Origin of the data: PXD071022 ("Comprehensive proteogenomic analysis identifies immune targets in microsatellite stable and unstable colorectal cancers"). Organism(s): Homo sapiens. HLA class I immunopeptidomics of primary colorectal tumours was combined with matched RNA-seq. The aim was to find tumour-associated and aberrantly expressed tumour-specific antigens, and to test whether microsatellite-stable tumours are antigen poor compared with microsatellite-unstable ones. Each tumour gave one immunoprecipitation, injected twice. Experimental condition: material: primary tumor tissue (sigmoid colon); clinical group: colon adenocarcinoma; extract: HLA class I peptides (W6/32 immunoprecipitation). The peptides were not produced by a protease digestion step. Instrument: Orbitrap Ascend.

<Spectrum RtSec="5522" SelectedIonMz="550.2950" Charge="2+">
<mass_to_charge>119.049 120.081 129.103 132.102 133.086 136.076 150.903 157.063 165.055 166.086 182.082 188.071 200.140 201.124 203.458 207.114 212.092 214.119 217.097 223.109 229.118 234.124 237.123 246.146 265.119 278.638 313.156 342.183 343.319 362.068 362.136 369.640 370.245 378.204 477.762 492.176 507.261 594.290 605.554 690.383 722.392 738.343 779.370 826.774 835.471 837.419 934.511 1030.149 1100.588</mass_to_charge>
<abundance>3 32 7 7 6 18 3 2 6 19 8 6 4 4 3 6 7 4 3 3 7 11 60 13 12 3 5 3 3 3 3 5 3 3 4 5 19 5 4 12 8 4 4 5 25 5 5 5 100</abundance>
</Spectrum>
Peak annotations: 166.086 (y_1+), 313.156 (y_2+), 507.261 (y_4+), 594.290 (y_5+), 722.392 (y_6+), 835.471 (y_7+), 265.119 (b_2+), 378.204 (b_3+), 690.383 (b_6+), 934.511 (b_8+), 237.123 (a_2+), 342.183 (internal-PPF), 120.081 (Imm-F), 136.076 (Imm-Y)
Call: TYIKSPPFF - very strong
Modified residues: none; Calculated monoisotopic mass: 1098.5750 Da; Precursor error: +0.4 ppm; Backbone bonds with an ion: 7 of 8; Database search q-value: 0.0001; Protein match: Cytoplasmic aconitate hydratase (ACO1, P21399); Species: Homo sapiens; Measured neutral mass: 1098.575 Da